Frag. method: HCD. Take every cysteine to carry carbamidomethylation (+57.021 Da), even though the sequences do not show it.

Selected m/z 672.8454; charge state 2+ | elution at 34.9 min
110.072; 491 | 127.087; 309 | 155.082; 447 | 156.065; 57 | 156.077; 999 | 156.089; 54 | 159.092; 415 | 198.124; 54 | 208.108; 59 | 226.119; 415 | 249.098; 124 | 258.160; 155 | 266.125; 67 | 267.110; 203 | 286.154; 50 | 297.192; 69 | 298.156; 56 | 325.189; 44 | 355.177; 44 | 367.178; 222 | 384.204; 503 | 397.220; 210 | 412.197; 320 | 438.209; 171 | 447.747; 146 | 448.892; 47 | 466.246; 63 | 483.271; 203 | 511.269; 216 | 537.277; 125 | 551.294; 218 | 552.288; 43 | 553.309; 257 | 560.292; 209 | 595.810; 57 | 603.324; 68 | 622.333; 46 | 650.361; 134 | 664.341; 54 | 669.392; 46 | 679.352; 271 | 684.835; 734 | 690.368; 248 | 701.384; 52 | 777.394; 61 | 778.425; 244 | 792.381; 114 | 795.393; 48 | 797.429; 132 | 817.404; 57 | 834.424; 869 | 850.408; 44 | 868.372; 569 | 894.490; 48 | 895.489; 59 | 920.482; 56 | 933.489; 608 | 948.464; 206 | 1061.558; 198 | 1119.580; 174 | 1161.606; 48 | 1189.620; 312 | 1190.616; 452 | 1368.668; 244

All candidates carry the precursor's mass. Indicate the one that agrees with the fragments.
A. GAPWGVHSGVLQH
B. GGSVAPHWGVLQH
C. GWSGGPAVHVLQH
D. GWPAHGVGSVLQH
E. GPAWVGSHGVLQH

Candidate E. Matches among the b and y ions: 13 for A, 7 for B, 6 for C, 8 for D and 19 for E.

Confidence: confident, 99%
Peaks accounted for: 156.077: y1+ | 397.220: y3+ | 553.309: y5+ | 690.368: y6+ | 777.394: y7+ | 834.424: y8+ | 933.489: y9+ | 1119.580: y10+ | 560.292: y10++ | 1190.616: y11+ | 595.810: y11++ | 155.082: b2+ | 226.119: b3+ | 412.197: b4+ | 511.269: b5+ | 792.381: b8+ | 948.464: b10+ | 1061.558: b11+ | 1189.620: b12+ | 266.125: y2-H2O+ | 267.110: y2-NH3+ | 817.404: y8-NH3+ | 551.294: y10-H2O++ | 208.108: b3-H2O+ | 127.087: a2+ | 198.124: a3+ | 384.204: a4+ | 483.271: a5+ | 920.482: a10+ | 664.341: prec-NH3++ | 258.160: internal WV-CO | 286.154: internal WV | 355.177: internal PAW | 110.072: immonium H | 159.092: immonium W